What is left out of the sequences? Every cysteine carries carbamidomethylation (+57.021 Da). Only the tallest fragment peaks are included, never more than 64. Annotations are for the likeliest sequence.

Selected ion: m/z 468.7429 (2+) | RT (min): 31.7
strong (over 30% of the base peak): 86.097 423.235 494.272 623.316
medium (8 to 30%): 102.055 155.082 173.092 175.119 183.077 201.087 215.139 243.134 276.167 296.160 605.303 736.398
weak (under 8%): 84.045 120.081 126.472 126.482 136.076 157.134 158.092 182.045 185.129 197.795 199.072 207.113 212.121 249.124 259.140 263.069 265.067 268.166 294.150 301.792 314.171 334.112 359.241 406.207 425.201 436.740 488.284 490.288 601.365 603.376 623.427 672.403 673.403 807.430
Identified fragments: 175.119 [y1 +R], 276.167 [y2 +T], 423.235 [y3 +F], 494.272 [y4 +A], 623.316 [y5 +E], 736.398 [y6 +L], 807.430 [y7 +A], 201.087 [b2 +EA], 314.171 [b3 +L], 158.092 [y1-NH3], 259.140 [y2-NH3], 406.207 [y3-NH3], 605.303 [y5-H2O], 183.077 [b2-H2O], 296.160 [b3-H2O], 425.201 [b4-H2O], 102.055 [a1], 173.092 [a2], 157.134 [AL-CO internal], 185.129 [AL internal], 215.139 [LE-CO internal], 243.134 [LE internal], 249.124 [FT internal], 84.045 [immonium E-H2O], 86.097 [immonium L/I], 120.081 [immonium F]
Possible identities:
- EALEAFTR (prob. 99%)
Modified residues: none | Monoisotopic mass: 935.4712 Da | Intensity explained: 87% | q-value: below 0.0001 | Organism: Sordaria macrospora | Neutral mass: 935.471 Da | Order not fixed by the main ion series: none
Looks chimeric with: DM(ox)ALELAR (2+, m/z 467.74): 263.069 [b2], 359.241 [y3], 488.284 [y4], 601.365 [y5], 672.403 [y6]

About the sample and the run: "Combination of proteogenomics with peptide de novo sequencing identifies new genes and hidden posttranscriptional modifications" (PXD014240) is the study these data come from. Organism(s): Sordaria macrospora. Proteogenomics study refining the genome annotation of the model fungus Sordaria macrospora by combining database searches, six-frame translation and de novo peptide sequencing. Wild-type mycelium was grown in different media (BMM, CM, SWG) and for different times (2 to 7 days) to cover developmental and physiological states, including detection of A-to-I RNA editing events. Digestion: trypsin.